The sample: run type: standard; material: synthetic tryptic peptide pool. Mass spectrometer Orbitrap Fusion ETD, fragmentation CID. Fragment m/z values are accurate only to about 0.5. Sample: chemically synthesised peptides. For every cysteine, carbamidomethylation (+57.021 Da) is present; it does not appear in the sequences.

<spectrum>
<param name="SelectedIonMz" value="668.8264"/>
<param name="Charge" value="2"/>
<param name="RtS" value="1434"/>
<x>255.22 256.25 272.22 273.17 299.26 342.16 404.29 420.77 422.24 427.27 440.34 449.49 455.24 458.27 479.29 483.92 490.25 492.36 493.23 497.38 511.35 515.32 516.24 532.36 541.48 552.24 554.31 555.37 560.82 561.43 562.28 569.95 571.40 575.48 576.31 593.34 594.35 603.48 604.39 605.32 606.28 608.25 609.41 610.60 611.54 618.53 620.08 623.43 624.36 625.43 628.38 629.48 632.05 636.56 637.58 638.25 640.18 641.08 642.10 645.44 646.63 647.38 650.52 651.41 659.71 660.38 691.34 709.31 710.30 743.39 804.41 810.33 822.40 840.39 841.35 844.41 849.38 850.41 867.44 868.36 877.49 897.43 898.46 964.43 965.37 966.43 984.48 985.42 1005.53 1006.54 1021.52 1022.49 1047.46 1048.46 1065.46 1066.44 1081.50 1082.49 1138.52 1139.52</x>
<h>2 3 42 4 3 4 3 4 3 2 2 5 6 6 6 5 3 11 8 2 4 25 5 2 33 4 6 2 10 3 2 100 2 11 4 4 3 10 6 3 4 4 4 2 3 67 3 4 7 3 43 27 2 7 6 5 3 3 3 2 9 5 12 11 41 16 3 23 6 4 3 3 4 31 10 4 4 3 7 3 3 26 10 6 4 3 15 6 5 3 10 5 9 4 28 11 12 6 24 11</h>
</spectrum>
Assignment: TPGPSGPDLGGEPR
P(correct): 99%
Next best: -
Mods: none
Chemical formula: C56H89N17O21
Mass error: -2.7 ppm
Share of listed intensity explained: 65%
Backbone bonds with an ion: 11 of 13
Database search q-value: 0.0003
Residues whose order the peaks leave open: G11-E12, P13-R14
Annotated peaks: 256.25 = b3; 272.22 = y2; 422.24 = b5-H2O; 458.27 = y4; 479.29 = b6-H2O; 515.32 = y5; 516.24 = y5 iso1; 541.48 = y11^2+; 560.82 = y12-H2O^2+; 569.95 = y12^2+; 618.53 = y13^2+; 628.38 = y6; 659.71 = prec-H2O^2+; 691.34 = b8-H2O; 709.31 = b8; 710.30 = b8 iso1; 743.39 = y7; 804.41 = b9-H2O; 840.39 = y8; 841.35 = y8 iso1; 897.43 = y9; 898.46 = y9 iso1; 984.48 = y10; 985.42 = y10 iso1; 1047.46 = b12-H2O; 1048.46 = b12-H2O iso1; 1065.46 = b12; 1066.44 = b12 iso1; 1081.50 = y11; 1082.49 = y11 iso1; 1138.52 = y12; 1139.52 = y12 iso1